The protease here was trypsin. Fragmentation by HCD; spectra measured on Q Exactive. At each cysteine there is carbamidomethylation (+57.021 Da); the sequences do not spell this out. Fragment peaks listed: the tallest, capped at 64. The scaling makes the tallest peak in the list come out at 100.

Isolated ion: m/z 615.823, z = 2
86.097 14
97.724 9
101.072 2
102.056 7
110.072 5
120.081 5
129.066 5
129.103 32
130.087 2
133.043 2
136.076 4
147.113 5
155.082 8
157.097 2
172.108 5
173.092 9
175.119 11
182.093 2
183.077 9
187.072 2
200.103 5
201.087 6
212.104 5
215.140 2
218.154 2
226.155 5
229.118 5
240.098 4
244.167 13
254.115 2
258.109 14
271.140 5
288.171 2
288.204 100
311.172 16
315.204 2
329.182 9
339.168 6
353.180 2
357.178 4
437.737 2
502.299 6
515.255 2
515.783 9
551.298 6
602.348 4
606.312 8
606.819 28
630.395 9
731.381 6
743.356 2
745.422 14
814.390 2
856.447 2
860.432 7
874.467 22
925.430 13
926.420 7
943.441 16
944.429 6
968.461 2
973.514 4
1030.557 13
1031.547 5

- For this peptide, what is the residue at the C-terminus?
  R, that is, arginine.

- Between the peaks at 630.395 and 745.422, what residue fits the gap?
  Difference 115.027, in line with aspartate (D) (residue mass 115.027).

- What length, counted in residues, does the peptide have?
  Peptide length = 11 residues.

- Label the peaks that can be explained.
  86.097 (imm(L/I)); 101.072 (int AG-CO); 102.056 (a1); 129.066 (int AG); 129.103 (int GV-CO); 157.097 (int GV); 173.092 (a2); 175.119 (y1); 183.077 (b2-H2O); 201.087 (b2); 229.118 (int VE); 240.098 (b3-H2O); 258.109 (b3); 288.204 (y2); 329.182 (a4); 339.168 (b4-H2O); 357.178 (b4); 437.737 (y7^2); 502.299 (y4); 515.783 (y9^2); 551.298 (y10^2); 606.819 (precursor-H2O^2); 630.395 (y5); 745.422 (y6); 856.447 (y7-H2O); 874.467 (y7); 925.430 (b9-H2O); 926.420 (b9-NH3); 943.441 (b9); 1030.557 (y9)

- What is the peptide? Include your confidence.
  EAGVEDKVDLR
Est. probability: 0.99

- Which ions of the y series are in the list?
  y1, y2, y4, y5, y6, y7, y9 and y10.

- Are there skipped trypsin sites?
  The count is 1, after K7.

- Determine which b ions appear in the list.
  b2, b3, b4 and b9.

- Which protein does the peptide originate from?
  Caffeoyl-CoA O-methyltransferase (NEMVEDRAFT_v1g25565, A7RZ56), residues 43 to 53.